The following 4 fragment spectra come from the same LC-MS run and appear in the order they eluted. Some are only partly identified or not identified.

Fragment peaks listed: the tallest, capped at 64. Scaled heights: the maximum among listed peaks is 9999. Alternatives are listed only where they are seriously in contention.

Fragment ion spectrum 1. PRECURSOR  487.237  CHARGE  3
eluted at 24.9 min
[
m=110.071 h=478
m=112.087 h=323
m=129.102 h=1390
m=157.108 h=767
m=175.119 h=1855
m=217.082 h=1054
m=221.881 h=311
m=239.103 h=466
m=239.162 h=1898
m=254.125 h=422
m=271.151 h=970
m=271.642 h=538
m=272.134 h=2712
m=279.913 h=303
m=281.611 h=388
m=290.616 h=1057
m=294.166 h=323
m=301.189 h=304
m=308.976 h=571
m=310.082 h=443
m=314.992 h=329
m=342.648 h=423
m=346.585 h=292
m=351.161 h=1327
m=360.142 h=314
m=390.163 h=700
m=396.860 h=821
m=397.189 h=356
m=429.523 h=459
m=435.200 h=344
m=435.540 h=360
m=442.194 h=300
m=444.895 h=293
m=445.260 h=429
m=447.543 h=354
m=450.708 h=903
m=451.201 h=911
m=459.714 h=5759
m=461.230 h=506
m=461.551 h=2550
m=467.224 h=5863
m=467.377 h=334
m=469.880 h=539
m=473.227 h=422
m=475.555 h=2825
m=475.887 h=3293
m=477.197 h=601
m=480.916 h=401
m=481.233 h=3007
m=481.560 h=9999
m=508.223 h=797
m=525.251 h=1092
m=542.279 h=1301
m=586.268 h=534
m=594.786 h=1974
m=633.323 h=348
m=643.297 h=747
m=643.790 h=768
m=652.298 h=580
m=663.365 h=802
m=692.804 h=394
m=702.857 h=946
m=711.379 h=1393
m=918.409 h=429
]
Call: RHQLQEANRNR + a calcium ion in place of two protons (+37.947 Da) (site open), 90%
Source protein: Clustered mitochondria protein homolog (Cluh, Q5SW19)
Location: 1265-1275
Precursor neutral mass: 1458.689 Da
Peak identities:
[
m=110.071 h=478 = imm. H
m=112.087 h=323 = imm. R-NH3
m=129.102 h=1390 = unassigned
m=157.108 h=767 = y1-H2O
m=175.119 h=1855 = y1
m=217.082 h=1054 = unassigned
m=221.881 h=311 = unassigned
m=239.103 h=466 = unassigned
m=239.162 h=1898 = unassigned
m=254.125 h=422 = unassigned
m=271.151 h=970 = y2-H2O
m=271.642 h=538 = y4-NH3^2+
m=272.134 h=2712 = y2-NH3
m=279.913 h=303 = unassigned
m=281.611 h=388 = unassigned
m=290.616 h=1057 = unassigned
m=294.166 h=323 = b2
m=301.189 h=304 = unassigned
m=308.976 h=571 = unassigned
m=310.082 h=443 = unassigned
m=314.992 h=329 = unassigned
m=342.648 h=423 = unassigned
m=346.585 h=292 = unassigned
m=351.161 h=1327 = unassigned
m=360.142 h=314 = unassigned
m=390.163 h=700 = y6-H2O^2+
m=396.860 h=821 = unassigned
m=397.189 h=356 = unassigned
m=429.523 h=459 = unassigned
m=435.200 h=344 = y10^3+
m=435.540 h=360 = unassigned
m=442.194 h=300 = b7-H2O^2+
m=444.895 h=293 = unassigned
m=445.260 h=429 = y3
m=447.543 h=354 = unassigned
m=450.708 h=903 = unassigned
m=451.201 h=911 = b7^2+
m=459.714 h=5759 = unassigned
m=461.230 h=506 = unassigned
m=461.551 h=2550 = unassigned
m=467.224 h=5863 = unassigned
m=467.377 h=334 = unassigned
m=469.880 h=539 = unassigned
m=473.227 h=422 = unassigned
m=475.555 h=2825 = unassigned
m=475.887 h=3293 = unassigned
m=477.197 h=601 = unassigned
m=480.916 h=401 = unassigned
m=481.233 h=3007 = p-H2O^3+
m=481.560 h=9999 = p-NH3^3+
m=508.223 h=797 = b8^2+
m=525.251 h=1092 = unassigned
m=542.279 h=1301 = y4-NH3
m=586.268 h=534 = b9^2+
m=594.786 h=1974 = unassigned
m=633.323 h=348 = unassigned
m=643.297 h=747 = b10^2+
m=643.790 h=768 = y10-NH3^2+
m=652.298 h=580 = y10^2+
m=663.365 h=802 = b5
m=692.804 h=394 = unassigned
m=702.857 h=946 = unassigned
m=711.379 h=1393 = unassigned
m=918.409 h=429 = unassigned
]

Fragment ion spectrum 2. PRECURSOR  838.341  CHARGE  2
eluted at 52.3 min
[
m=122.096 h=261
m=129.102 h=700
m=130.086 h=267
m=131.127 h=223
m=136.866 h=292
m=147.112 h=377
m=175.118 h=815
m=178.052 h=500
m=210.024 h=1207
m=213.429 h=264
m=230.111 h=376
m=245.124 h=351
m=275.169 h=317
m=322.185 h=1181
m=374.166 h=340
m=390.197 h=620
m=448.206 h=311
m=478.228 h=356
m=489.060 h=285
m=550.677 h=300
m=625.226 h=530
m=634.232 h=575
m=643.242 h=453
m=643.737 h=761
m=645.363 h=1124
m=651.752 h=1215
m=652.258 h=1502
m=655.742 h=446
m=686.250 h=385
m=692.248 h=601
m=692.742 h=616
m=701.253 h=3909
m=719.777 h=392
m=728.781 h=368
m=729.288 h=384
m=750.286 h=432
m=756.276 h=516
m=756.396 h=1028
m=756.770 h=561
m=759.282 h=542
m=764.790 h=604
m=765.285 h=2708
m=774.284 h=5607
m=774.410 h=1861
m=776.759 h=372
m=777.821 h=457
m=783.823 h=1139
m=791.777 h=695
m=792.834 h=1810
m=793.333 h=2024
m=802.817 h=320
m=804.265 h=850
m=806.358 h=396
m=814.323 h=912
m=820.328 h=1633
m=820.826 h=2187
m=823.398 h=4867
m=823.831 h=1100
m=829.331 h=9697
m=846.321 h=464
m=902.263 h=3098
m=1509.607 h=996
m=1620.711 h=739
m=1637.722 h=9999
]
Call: FPESC[Carbamidomethyl]QDEVRDQK + a calcium ion in place of two protons (+37.947 Da) (site open), 90%
Precursor neutral mass: 1674.667 Da
Peak identities:
[
m=122.096 h=261 = unassigned
m=129.102 h=700 = y1-H2O
m=130.086 h=267 = y1-NH3
m=131.127 h=223 = unassigned
m=136.866 h=292 = unassigned
m=147.112 h=377 = y1
m=175.118 h=815 = unassigned
m=178.052 h=500 = unassigned
m=210.024 h=1207 = unassigned
m=213.429 h=264 = unassigned
m=230.111 h=376 = unassigned
m=245.124 h=351 = b2
m=275.169 h=317 = y2
m=322.185 h=1181 = unassigned
m=374.166 h=340 = b3
m=390.197 h=620 = y3
m=448.206 h=311 = unassigned
m=478.228 h=356 = unassigned
m=489.060 h=285 = unassigned
m=550.677 h=300 = unassigned
m=625.226 h=530 = unassigned
m=634.232 h=575 = unassigned
m=643.242 h=453 = y10-NH3^2+
m=643.737 h=761 = b10^2+
m=645.363 h=1124 = y5
m=651.752 h=1215 = y10^2+
m=652.258 h=1502 = y10^2+ iso1
m=655.742 h=446 = unassigned
m=686.250 h=385 = unassigned
m=692.248 h=601 = b11-H2O^2+
m=692.742 h=616 = b11-NH3^2+
m=701.253 h=3909 = b11^2+
m=719.777 h=392 = unassigned
m=728.781 h=368 = unassigned
m=729.288 h=384 = unassigned
m=750.286 h=432 = unassigned
m=756.276 h=516 = b12-H2O^2+
m=756.396 h=1028 = y6-H2O
m=756.770 h=561 = b12-NH3^2+
m=759.282 h=542 = unassigned
m=764.790 h=604 = y12^2+
m=765.285 h=2708 = b12^2+
m=774.284 h=5607 = unassigned
m=774.410 h=1861 = y6
m=776.759 h=372 = unassigned
m=777.821 h=457 = unassigned
m=783.823 h=1139 = unassigned
m=791.777 h=695 = unassigned
m=792.834 h=1810 = unassigned
m=793.333 h=2024 = unassigned
m=802.817 h=320 = unassigned
m=804.265 h=850 = unassigned
m=806.358 h=396 = unassigned
m=814.323 h=912 = unassigned
m=820.328 h=1633 = unassigned
m=820.826 h=2187 = unassigned
m=823.398 h=4867 = unassigned
m=823.831 h=1100 = unassigned
m=829.331 h=9697 = p-H2O^2+
m=846.321 h=464 = unassigned
m=902.263 h=3098 = b7
m=1509.607 h=996 = unassigned
m=1620.711 h=739 = unassigned
m=1637.722 h=9999 = unassigned
]

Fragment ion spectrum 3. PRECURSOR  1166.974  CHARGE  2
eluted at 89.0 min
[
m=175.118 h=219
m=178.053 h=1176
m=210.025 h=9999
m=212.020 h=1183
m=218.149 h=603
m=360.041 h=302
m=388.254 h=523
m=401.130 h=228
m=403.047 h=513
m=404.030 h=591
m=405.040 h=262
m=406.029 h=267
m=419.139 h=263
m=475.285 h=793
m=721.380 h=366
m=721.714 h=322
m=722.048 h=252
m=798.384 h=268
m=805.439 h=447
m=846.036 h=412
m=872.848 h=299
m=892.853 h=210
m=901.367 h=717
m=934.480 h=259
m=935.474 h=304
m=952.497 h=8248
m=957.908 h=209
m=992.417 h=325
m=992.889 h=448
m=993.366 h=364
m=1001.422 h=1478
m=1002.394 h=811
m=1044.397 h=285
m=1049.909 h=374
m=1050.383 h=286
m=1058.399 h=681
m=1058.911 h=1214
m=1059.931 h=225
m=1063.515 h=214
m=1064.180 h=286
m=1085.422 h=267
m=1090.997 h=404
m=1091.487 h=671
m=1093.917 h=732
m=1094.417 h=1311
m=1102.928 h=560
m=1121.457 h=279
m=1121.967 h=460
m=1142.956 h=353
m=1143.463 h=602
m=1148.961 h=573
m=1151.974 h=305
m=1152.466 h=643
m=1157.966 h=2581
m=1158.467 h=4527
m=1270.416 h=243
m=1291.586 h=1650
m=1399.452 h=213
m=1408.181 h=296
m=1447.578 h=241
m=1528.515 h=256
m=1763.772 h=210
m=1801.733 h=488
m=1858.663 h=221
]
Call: SEDSIGPEAGC[Carbamidomethyl]EEEGSSVSGLAK with a calcium ion in place of two protons (+37.947 Da) (unlocalised), 40%
Precursor neutral mass: 2331.933 Da
Peak identities:
[
m=175.118 h=219 = unassigned
m=178.053 h=1176 = unassigned
m=210.025 h=9999 = unassigned
m=212.020 h=1183 = unassigned
m=218.149 h=603 = y2
m=360.041 h=302 = unassigned
m=388.254 h=523 = y4
m=401.130 h=228 = b4-H2O
m=403.047 h=513 = unassigned
m=404.030 h=591 = unassigned
m=405.040 h=262 = unassigned
m=406.029 h=267 = unassigned
m=419.139 h=263 = b4
m=475.285 h=793 = y5
m=721.380 h=366 = unassigned
m=721.714 h=322 = unassigned
m=722.048 h=252 = unassigned
m=798.384 h=268 = unassigned
m=805.439 h=447 = y9
m=846.036 h=412 = unassigned
m=872.848 h=299 = y17^2+
m=892.853 h=210 = y18-NH3^2+
m=901.367 h=717 = y18^2+
m=934.480 h=259 = y10
m=935.474 h=304 = unassigned
m=952.497 h=8248 = unassigned
m=957.908 h=209 = y19^2+
m=992.417 h=325 = y20-H2O^2+
m=992.889 h=448 = unassigned
m=993.366 h=364 = unassigned
m=1001.422 h=1478 = y20^2+
m=1002.394 h=811 = unassigned
m=1044.397 h=285 = unassigned
m=1049.909 h=374 = unassigned
m=1050.383 h=286 = unassigned
m=1058.399 h=681 = unassigned
m=1058.911 h=1214 = unassigned
m=1059.931 h=225 = unassigned
m=1063.515 h=214 = y11
m=1064.180 h=286 = unassigned
m=1085.422 h=267 = unassigned
m=1090.997 h=404 = unassigned
m=1091.487 h=671 = unassigned
m=1093.917 h=732 = unassigned
m=1094.417 h=1311 = unassigned
m=1102.928 h=560 = unassigned
m=1121.457 h=279 = unassigned
m=1121.967 h=460 = unassigned
m=1142.956 h=353 = unassigned
m=1143.463 h=602 = unassigned
m=1148.961 h=573 = unassigned
m=1151.974 h=305 = unassigned
m=1152.466 h=643 = unassigned
m=1157.966 h=2581 = p-H2O^2+
m=1158.467 h=4527 = p-NH3^2+
m=1270.416 h=243 = b12
m=1291.586 h=1650 = unassigned
m=1399.452 h=213 = b13
m=1408.181 h=296 = unassigned
m=1447.578 h=241 = unassigned
m=1528.515 h=256 = b14
m=1763.772 h=210 = unassigned
m=1801.733 h=488 = y18
m=1858.663 h=221 = b18
]

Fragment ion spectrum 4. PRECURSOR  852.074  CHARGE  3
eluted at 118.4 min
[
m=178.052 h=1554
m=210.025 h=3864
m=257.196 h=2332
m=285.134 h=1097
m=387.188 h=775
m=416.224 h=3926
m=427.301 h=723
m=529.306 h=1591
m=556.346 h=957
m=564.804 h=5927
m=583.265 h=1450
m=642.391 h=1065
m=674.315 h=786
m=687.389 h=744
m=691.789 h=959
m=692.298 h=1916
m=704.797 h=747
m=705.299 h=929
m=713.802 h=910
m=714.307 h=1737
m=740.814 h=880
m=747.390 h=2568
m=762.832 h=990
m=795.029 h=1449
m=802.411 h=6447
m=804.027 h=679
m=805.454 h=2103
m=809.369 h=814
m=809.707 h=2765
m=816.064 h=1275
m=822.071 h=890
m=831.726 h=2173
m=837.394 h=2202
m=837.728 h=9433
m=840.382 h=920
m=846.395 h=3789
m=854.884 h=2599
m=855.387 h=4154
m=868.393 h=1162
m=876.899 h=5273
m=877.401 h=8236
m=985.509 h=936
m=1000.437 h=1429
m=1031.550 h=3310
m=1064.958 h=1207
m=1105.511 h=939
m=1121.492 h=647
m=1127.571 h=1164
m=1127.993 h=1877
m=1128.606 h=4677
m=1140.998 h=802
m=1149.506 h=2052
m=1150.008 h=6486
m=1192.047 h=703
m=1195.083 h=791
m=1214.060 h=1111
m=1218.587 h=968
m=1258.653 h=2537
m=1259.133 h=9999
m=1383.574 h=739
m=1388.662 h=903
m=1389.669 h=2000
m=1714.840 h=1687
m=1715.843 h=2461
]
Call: KKGLEMDPIDC[Carbamidomethyl]TPPEYILPGSR + a potassium ion in place of a proton (+37.956 Da) (site open), 90%
Precursor neutral mass: 2553.200 Da
Peak identities:
[
m=178.052 h=1554 = unassigned
m=210.025 h=3864 = unassigned
m=257.196 h=2332 = b2
m=285.134 h=1097 = unassigned
m=387.188 h=775 = unassigned
m=416.224 h=3926 = y4
m=427.301 h=723 = b4
m=529.306 h=1591 = y5
m=556.346 h=957 = b5
m=564.804 h=5927 = y10^2+
m=583.265 h=1450 = b10^2+
m=642.391 h=1065 = y6
m=674.315 h=786 = unassigned
m=687.389 h=744 = b6
m=691.789 h=959 = unassigned
m=692.298 h=1916 = unassigned
m=704.797 h=747 = b12-H2O^2+
m=705.299 h=929 = b12-NH3^2+
m=713.802 h=910 = b12^2+
m=714.307 h=1737 = unassigned
m=740.814 h=880 = unassigned
m=747.390 h=2568 = unassigned
m=762.832 h=990 = y13-H2O^2+
m=795.029 h=1449 = unassigned
m=802.411 h=6447 = b7
m=804.027 h=679 = unassigned
m=805.454 h=2103 = y7
m=809.369 h=814 = y21^3+
m=809.707 h=2765 = unassigned
m=816.064 h=1275 = unassigned
m=822.071 h=890 = unassigned
m=831.726 h=2173 = unassigned
m=837.394 h=2202 = unassigned
m=837.728 h=9433 = unassigned
m=840.382 h=920 = unassigned
m=846.395 h=3789 = p-NH3^3+
m=854.884 h=2599 = unassigned
m=855.387 h=4154 = unassigned
m=868.393 h=1162 = y15-NH3^2+
m=876.899 h=5273 = y15^2+
m=877.401 h=8236 = y15^2+ iso1
m=985.509 h=936 = unassigned
m=1000.437 h=1429 = unassigned
m=1031.550 h=3310 = y9
m=1064.958 h=1207 = unassigned
m=1105.511 h=939 = unassigned
m=1121.492 h=647 = unassigned
m=1127.571 h=1164 = unassigned
m=1127.993 h=1877 = unassigned
m=1128.606 h=4677 = y10
m=1140.998 h=802 = y20-NH3^2+
m=1149.506 h=2052 = y20^2+
m=1150.008 h=6486 = unassigned
m=1192.047 h=703 = unassigned
m=1195.083 h=791 = unassigned
m=1214.060 h=1111 = unassigned
m=1218.587 h=968 = unassigned
m=1258.653 h=2537 = unassigned
m=1259.133 h=9999 = unassigned
m=1383.574 h=739 = unassigned
m=1388.662 h=903 = unassigned
m=1389.669 h=2000 = y12
m=1714.840 h=1687 = unassigned
m=1715.843 h=2461 = unassigned
]

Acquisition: Species in the dataset: Homo sapiens and Mus musculus. Protease for the digest: trypsin. Measurements were performed with Q Exactive as the instrument.